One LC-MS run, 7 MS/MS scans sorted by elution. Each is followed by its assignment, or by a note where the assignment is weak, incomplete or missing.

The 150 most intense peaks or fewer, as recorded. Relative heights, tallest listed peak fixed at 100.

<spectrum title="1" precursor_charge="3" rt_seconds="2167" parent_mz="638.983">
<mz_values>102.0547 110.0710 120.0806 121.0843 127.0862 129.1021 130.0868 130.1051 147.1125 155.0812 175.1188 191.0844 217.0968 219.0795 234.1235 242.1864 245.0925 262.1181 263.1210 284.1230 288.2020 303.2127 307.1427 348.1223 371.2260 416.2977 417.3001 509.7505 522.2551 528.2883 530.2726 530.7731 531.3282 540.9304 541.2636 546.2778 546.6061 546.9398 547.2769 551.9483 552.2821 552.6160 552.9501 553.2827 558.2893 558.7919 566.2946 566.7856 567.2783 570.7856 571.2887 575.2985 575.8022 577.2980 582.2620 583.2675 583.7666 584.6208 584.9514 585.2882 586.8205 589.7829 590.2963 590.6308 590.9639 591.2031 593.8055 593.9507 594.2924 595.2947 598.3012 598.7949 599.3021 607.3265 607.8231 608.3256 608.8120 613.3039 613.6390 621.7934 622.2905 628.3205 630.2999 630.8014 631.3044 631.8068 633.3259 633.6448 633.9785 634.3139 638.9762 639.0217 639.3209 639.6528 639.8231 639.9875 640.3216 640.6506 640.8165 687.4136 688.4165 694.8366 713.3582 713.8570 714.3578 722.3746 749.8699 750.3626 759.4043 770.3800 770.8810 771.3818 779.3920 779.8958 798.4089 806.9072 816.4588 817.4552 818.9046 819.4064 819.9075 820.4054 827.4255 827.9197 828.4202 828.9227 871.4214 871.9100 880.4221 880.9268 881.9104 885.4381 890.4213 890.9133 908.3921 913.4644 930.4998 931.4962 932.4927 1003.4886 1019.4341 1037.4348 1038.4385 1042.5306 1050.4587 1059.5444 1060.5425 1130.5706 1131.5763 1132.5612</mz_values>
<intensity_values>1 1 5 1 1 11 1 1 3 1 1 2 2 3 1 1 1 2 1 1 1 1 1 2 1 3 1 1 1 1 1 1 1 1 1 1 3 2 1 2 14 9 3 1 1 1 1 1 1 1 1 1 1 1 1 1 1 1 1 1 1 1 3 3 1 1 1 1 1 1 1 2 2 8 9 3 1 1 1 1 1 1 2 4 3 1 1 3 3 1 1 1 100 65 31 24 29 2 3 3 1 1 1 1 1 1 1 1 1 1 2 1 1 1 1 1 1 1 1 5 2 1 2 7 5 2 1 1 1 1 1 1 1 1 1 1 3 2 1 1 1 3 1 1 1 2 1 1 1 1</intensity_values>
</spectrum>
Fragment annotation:
y1 +R	175.1188
y2 +L	288.2020
y12^2+	713.8570
b6	546.2778
b14^2+	749.8699
imm(E)	102.0547
y12^2+ isotope	714.3578
Match: TTTGKGYPADYTLEELR
Posterior probability: 55%
Also possible: none close
Measured neutral mass: 1913.927 Da

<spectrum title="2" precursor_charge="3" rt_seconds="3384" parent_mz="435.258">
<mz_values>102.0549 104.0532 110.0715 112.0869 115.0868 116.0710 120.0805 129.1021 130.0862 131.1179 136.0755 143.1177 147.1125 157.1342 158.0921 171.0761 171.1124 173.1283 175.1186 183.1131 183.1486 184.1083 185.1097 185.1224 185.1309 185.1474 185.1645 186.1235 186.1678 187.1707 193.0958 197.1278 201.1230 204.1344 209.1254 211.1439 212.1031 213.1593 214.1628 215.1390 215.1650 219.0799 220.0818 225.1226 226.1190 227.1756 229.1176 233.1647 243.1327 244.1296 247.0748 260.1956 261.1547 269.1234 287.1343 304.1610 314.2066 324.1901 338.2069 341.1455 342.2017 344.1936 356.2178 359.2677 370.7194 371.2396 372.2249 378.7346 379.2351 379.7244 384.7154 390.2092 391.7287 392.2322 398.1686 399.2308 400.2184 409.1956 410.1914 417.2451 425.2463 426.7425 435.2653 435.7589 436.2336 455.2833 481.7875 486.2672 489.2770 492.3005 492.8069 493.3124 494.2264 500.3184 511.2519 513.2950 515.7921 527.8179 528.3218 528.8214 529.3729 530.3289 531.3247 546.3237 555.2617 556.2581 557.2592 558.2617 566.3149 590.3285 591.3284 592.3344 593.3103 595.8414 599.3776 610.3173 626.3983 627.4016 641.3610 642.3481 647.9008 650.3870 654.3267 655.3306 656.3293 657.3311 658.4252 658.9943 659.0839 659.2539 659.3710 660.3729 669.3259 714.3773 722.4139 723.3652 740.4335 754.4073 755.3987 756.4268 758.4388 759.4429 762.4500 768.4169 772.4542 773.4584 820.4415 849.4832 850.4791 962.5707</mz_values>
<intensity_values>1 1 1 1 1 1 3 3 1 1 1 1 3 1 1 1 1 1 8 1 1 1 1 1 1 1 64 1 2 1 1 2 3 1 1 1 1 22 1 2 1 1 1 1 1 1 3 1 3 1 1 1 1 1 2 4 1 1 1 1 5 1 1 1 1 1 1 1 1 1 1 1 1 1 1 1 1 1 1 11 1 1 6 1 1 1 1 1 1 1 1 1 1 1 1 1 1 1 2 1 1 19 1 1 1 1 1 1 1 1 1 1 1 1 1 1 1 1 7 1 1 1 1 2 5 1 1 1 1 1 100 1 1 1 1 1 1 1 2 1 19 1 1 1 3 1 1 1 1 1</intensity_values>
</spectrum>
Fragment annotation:
y1 +K	147.1125
y3 +PQ	372.2249
y4 +K	500.3184
y5 +V	599.3776
y6 +Y	762.4500
y7 +S	849.4832
y7^2+	425.2463
y8 +L	962.5707
y8^2+	481.7875
y9^2+ +V	531.3247
y10^2+ +E	595.8414
b2 +IE	243.1327
b3 +V	342.2017
b4 +L	455.2833
y1-H2O	129.1021
y1-NH3	130.0862
b2-H2O	225.1226
b3-H2O	324.1901
a2	215.1390
a3	314.2066
imm(E)	102.0549
imm(Y)	136.0755
y7 isotope	850.4791
Match: IEVLSYVKPQK
Posterior probability: 90%
Also possible: none close
Measured neutral mass: 1302.752 Da
Residues the ladder does not order: P9-Q10

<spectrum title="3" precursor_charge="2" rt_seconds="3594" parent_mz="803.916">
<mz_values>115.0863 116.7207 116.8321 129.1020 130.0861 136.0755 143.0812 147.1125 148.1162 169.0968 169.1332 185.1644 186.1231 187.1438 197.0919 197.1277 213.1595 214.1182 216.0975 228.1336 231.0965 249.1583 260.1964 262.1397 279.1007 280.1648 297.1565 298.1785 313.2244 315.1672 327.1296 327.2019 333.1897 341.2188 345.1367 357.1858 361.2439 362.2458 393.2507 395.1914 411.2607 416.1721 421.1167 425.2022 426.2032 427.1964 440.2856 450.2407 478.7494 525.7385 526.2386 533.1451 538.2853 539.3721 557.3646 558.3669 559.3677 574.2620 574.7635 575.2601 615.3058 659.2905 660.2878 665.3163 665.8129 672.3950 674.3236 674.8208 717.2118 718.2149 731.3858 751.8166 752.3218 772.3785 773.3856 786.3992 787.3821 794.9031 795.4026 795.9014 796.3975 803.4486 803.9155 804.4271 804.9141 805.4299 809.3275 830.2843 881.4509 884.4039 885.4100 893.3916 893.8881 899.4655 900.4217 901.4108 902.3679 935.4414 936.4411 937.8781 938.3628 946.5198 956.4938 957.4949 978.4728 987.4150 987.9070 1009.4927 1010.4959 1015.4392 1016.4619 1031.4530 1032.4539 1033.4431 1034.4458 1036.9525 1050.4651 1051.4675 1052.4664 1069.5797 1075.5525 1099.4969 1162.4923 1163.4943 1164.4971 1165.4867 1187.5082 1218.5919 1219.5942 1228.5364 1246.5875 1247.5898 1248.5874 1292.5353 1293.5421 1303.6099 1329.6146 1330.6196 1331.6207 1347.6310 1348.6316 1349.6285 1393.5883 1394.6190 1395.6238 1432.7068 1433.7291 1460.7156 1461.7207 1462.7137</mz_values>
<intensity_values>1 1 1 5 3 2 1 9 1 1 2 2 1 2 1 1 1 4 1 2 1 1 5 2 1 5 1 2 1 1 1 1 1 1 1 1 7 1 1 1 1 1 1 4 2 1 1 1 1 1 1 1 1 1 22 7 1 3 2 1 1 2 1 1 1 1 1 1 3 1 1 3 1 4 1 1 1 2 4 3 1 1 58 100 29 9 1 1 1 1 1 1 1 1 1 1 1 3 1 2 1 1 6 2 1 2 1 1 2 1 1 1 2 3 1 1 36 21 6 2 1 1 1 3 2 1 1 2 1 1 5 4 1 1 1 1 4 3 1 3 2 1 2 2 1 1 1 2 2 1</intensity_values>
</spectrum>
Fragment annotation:
y1 +K	147.1125
y2 +I	260.1964
y3 +T	361.2439
y5 +PV	557.3646
y6 +D	672.3950
b3 +RAE	357.1858
b6 +NGM	659.2905
b7 +I	772.3785
b8 +Y	935.4414
b9 +D	1050.4651
b9^2+	525.7385
b10^2+ +P	574.2620
b11 +V	1246.5875
b12 +T	1347.6310
b12^2+	674.3236
b13 +I	1460.7156
y1-H2O	129.1020
y1-NH3	130.0861
y13-H2O	1432.7068
b9-H2O	1032.4539
b9-NH3	1033.4431
b12-H2O	1329.6146
b12-H2O^2+	665.3163
a11	1218.5919
parent-H2O^2+	794.9031
parent-NH3^2+	795.4026
parent^2+	803.9155
int(PV-CO)	169.1332
int(PV)	197.1277
int(PVTI)	411.2607
imm(Y)	136.0755
y1 isotope	148.1162
y3 isotope	362.2458
b9^2+ isotope	526.2386
y5 isotope	558.3669
y5 2nd isotope	559.3677
b10^2+ isotope	574.7635
b10^2+ 2nd isotope	575.2601
b6 isotope	660.2878
b12-H2O^2+ isotope	665.8129
b12^2+ isotope	674.8208
b7 isotope	773.3856
parent-NH3^2+ isotope	795.9014
parent-NH3^2+ 2nd isotope	796.3975
b8 isotope	936.4411
b9-NH3 isotope	1034.4458
b9 isotope	1051.4675
b9 2nd isotope	1052.4664
a11 isotope	1219.5942
b11 isotope	1247.5898
b11 2nd isotope	1248.5874
b12-H2O isotope	1330.6196
b12-H2O 2nd isotope	1331.6207
b12 isotope	1348.6316
b12 2nd isotope	1349.6285
b13 isotope	1461.7207
b13 2nd isotope	1462.7137
Match: RAENGMIYDPVTIK
Posterior probability: 99%
Also possible: none close
Measured neutral mass: 1605.817 Da
Residues the ladder does not order: R1-E3, N4-M6

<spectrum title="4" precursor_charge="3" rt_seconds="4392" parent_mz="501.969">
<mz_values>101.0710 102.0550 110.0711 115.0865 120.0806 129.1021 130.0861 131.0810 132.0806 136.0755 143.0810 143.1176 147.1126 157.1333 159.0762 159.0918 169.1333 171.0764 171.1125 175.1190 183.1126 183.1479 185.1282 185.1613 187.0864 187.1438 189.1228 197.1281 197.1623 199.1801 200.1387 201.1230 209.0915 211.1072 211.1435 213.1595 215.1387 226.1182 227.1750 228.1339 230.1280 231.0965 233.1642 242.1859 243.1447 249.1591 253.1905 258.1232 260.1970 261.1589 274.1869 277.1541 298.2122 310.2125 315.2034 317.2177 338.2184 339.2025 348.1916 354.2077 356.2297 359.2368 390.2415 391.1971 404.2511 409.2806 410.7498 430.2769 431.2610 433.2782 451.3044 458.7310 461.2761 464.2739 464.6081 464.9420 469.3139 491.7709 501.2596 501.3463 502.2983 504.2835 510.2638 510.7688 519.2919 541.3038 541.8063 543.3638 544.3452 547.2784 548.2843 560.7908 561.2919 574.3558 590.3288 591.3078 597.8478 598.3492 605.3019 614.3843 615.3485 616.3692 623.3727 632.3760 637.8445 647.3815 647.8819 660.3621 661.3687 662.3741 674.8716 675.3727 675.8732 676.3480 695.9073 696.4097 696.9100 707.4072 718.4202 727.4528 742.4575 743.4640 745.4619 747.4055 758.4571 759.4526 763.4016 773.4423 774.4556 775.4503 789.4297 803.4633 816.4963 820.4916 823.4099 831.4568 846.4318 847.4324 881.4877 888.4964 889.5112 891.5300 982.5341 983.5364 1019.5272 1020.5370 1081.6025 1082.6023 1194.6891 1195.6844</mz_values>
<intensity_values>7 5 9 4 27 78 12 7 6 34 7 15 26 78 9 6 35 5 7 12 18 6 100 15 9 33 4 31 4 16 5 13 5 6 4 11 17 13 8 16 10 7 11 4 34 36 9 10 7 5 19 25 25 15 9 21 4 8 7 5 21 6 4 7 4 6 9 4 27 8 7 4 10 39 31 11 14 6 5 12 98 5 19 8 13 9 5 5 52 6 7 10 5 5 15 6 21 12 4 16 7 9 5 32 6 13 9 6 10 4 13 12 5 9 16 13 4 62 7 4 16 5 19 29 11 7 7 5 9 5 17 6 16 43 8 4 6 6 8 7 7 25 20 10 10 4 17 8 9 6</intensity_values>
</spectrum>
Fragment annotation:
y1 +K	147.1126
y4 +GTV	404.2511
y5 +W	590.3288
y6 +K	718.4202
y7 +Y	881.4877
y8 +T	982.5341
y8^2+	491.7709
y9 +V	1081.6025
y9^2+	541.3038
y10 +I	1194.6891
y10^2+	597.8478
y11^2+ +V	647.3815
y12^2+ +P	695.9073
y12^3+	464.2739
b2 +IP	211.1435
b3 +V	310.2125
y1-H2O	129.1021
y1-NH3	130.0861
a2	183.1479
imm(Y)	136.0755
imm(W)	159.0918
y12^3+ isotope	464.6081
y12^3+ 2nd isotope	464.9420
y9^2+ isotope	541.8063
y10^2+ isotope	598.3492
y11^2+ isotope	647.8819
y12^2+ isotope	696.4097
y12^2+ 2nd isotope	696.9100
y8 isotope	983.5364
y9 isotope	1082.6023
y10 isotope	1195.6844
Match: IPVIVTYKWGTVK
Posterior probability: 90%
Also possible: none close
Measured neutral mass: 1502.885 Da
Residues the ladder does not order: G10-V12
Probable second peptide in the scan: LALYINKLG [z=2] - b2 185.1282, y2 189.1228, b3 298.2122, y3 317.2177, y4 431.2610, b4 461.2761, y5 544.3452, b5 574.3558, y6 707.4072, b7 816.4963, y7 820.4916, y8 891.5300

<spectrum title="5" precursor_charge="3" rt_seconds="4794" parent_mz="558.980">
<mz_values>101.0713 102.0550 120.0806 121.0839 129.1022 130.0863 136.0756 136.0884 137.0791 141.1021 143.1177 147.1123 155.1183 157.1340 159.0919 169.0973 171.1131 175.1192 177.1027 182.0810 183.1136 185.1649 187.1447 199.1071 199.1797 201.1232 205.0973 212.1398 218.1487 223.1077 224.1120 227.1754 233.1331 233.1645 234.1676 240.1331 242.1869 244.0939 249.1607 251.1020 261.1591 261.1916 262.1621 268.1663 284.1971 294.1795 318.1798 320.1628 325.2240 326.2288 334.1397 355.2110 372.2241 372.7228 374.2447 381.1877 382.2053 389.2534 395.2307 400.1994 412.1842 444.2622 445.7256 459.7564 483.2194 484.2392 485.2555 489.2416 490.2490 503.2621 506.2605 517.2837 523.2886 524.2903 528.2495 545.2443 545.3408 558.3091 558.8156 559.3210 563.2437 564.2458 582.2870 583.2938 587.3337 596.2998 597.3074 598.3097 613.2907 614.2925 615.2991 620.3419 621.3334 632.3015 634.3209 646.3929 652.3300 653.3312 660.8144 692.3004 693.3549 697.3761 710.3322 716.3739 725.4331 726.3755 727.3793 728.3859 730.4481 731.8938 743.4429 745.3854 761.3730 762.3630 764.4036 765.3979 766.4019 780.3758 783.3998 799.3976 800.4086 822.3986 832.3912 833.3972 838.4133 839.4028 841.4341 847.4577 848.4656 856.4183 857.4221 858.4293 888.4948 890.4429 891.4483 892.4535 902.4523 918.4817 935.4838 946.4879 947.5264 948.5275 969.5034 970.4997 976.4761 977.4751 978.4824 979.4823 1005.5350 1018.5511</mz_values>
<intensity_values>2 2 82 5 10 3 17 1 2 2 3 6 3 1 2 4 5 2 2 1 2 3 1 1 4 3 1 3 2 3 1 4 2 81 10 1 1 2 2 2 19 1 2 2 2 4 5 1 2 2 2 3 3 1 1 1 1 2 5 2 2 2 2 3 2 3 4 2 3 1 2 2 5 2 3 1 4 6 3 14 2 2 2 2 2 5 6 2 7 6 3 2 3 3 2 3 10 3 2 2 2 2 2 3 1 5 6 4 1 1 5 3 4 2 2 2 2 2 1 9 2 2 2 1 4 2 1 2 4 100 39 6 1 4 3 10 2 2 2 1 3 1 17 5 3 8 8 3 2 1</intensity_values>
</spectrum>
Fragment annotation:
y1 +R	175.1192
y3 +LT	389.2534
y5 +GV	545.3408
y6 +T	646.3929
y7 +P	743.4429
y7^2+	372.2241
b2 +IK	242.1869
y7-H2O	725.4331
y8-NH3	841.4341
imm(Y)	136.0756
imm(Y) isotope	137.0791
y7^2+ isotope	372.7228
Match: IKYPMLADPTGVLTR
Posterior probability: 90%
Also possible: none close
From protein: Alkyl hydroperoxide reductase C (ahpC, A0A6N2WYC5)
Measured neutral mass: 1673.918 Da
Residues the ladder does not order: I1-K2, Y3-D8, G11-V12, L13-T14
Probable second peptide in the scan: FLGFEQTFK [z=2] - y1 147.1123, b2 261.1591, y2 294.1795, b3 318.1798, y3 395.2307, y4 523.2886, y5 652.3300, y6 799.3976, y7 856.4183, y8 969.5034

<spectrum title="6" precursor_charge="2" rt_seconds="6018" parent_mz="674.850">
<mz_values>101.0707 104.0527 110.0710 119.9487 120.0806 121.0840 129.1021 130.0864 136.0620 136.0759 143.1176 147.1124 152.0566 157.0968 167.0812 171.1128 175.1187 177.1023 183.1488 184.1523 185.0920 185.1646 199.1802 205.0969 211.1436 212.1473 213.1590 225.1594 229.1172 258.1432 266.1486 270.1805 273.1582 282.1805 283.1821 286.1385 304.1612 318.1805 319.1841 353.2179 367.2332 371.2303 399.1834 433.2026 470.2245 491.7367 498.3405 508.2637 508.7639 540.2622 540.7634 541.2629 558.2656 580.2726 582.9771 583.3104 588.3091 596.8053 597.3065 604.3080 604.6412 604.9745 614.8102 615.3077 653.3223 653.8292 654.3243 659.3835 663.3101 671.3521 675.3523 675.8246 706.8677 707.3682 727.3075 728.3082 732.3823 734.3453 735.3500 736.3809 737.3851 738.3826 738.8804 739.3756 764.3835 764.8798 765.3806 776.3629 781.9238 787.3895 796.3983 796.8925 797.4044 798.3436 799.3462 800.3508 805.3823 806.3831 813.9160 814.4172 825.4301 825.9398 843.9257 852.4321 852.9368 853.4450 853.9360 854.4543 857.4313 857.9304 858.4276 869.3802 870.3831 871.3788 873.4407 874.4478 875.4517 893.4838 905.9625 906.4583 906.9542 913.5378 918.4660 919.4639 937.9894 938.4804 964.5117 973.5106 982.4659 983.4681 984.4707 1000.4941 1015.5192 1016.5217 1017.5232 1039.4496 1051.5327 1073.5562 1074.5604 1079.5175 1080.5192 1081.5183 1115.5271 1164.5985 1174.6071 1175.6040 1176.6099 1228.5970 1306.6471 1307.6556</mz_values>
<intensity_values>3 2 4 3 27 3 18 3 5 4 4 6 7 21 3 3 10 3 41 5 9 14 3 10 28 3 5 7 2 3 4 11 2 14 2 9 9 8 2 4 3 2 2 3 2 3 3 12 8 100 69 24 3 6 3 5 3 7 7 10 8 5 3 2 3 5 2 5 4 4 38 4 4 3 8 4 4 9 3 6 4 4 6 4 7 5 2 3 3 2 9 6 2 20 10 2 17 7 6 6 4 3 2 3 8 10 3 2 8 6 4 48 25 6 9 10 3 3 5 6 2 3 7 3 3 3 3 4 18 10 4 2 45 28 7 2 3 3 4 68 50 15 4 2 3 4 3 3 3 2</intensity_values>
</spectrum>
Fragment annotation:
y1 +R	175.1187
y2 +E	304.1612
y3 +E	433.2026
y4 +F	580.2726
y5 +M[+15.9949]	727.3075
y6 +A	798.3436
y7 +A	869.3802
y8 +L	982.4659
y8^2+	491.7367
y9 +P	1079.5175
y9^2+	540.2622
y10^2+ +I	596.8053
b2 +GV	157.0968
b3 +I	270.1805
b4 +P	367.2332
y5-CH4SO	663.3101
y6-CH4SO	734.3453
y7-CH4SO	805.3823
y8-CH4SO	918.4660
y9-CH4SO	1015.5192
y9-CH4SO^2+	508.2637
a2	129.1021
int(IP-CO)	183.1488
int(VI-CO)	185.1646
int(IP)	211.1436
int(VI)	213.1590
int(PLA)	282.1805
int(PLAA)	353.2179
imm(M)	104.0527
imm(F)	120.0806
imm(F) isotope	121.0840
int(IP-CO) isotope	184.1523
int(IP) isotope	212.1473
int(PLA) isotope	283.1821
y9-CH4SO^2+ isotope	508.7639
y9^2+ isotope	540.7634
y9^2+ 2nd isotope	541.2629
y10^2+ isotope	597.3065
y5 isotope	728.3082
y6-CH4SO isotope	735.3500
y6 isotope	799.3462
y6 2nd isotope	800.3508
y7-CH4SO isotope	806.3831
y7 isotope	870.3831
y7 2nd isotope	871.3788
y8-CH4SO isotope	919.4639
y8 isotope	983.4681
y8 2nd isotope	984.4707
y9-CH4SO isotope	1016.5217
y9-CH4SO 2nd isotope	1017.5232
y9 isotope	1080.5192
y9 2nd isotope	1081.5183
Match: GVIPLAAM[+15.9949]FEER
Posterior probability: 99%
Also possible: none close
Measured neutral mass: 1347.685 Da
Residues the ladder does not order: G1-V2
Probable second peptide in the scan: FGILDGLMTTVHSTTATQK [z=3] - y1 147.1124, b2 205.0969, b3 318.1805, y7 736.3809, y8 873.4407, y10 1073.5562, y11 1174.6071

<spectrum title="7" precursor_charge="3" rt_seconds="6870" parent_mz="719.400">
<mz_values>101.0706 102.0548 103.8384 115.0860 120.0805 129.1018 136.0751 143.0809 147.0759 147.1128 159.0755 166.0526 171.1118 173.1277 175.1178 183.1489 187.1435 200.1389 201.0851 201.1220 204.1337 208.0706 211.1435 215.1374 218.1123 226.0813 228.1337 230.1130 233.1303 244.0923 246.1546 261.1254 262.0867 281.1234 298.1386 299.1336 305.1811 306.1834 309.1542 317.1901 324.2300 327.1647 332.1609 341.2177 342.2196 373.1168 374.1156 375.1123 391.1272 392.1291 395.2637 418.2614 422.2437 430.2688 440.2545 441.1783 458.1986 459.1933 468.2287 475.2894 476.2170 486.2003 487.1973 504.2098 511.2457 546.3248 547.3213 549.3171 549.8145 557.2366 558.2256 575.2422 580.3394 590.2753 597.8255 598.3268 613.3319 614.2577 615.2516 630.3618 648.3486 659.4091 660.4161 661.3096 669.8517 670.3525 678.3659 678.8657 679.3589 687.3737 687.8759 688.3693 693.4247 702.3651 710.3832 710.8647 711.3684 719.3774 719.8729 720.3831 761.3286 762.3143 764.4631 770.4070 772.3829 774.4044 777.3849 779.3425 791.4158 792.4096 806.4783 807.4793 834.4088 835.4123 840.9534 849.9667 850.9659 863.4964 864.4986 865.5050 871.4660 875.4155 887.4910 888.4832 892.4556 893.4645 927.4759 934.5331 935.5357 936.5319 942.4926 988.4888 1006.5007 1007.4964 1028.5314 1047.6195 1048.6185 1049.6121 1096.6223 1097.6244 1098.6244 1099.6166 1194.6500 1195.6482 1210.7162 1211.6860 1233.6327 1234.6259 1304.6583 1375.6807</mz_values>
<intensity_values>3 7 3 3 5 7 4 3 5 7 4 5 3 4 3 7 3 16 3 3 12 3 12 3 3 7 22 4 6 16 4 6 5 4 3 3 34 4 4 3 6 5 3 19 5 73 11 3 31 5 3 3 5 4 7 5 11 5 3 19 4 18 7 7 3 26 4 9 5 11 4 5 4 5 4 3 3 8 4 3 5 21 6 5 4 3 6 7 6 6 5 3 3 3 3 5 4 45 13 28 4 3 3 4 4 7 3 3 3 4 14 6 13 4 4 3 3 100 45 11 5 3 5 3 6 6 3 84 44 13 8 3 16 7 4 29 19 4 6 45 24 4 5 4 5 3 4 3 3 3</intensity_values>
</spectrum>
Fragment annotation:
y1 +R	175.1178
y2 +A	246.1546
y3 +A	317.1901
y4 +L	430.2688
y6 +AM[+15.9949]	648.3486
y7 +E	777.3849
y8 +G	834.4088
y9^2+ +T	468.2287
y10 +A	1006.5007
y13 +GGI	1233.6327
y14 +A	1304.6583
y15 +A	1375.6807
y18^2+ +PLI	849.9667
b2 +AA	143.0809
y8-CH4SO	770.4070
y10-CH4SO	942.4926
y10-H2O	988.4888
y15-H2O^2+	679.3589
y18-H2O^2+	840.9534
b4-H2O	327.1647
b5-H2O	440.2545
a2	115.0860
imm(E)	102.0548
y8 isotope	835.4123
y10 isotope	1007.4964
y13 isotope	1234.6259
Match: AATTLPLIAAGGIATGEAM[+15.9949]LAAR
Posterior probability: 90%
Also possible: none close
Measured neutral mass: 2155.178 Da
Residues the ladder does not order: T3-L5, P6-I8, G11-I13, A18-M19
Probable second peptide in the scan: ENM[+15.9949]LAGFIAGITGK [z=2] - y1 147.1128, y2 204.1337, b2 244.0923, y3 305.1811, b3 391.1272, y4 418.2614, b4 504.2098, y6 546.3248, b5 575.2422, y7 659.4091, y9 863.4964, y10 934.5331, y11 1047.6195, y12 1194.6500

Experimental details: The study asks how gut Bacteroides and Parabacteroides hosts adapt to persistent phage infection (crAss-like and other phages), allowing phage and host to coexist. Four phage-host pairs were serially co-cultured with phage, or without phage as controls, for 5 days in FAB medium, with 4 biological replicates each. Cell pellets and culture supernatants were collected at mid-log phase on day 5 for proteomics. The sample was digested using trypsin. Instrument used: Orbitrap Exploris 480. Fragmentation used: HCD.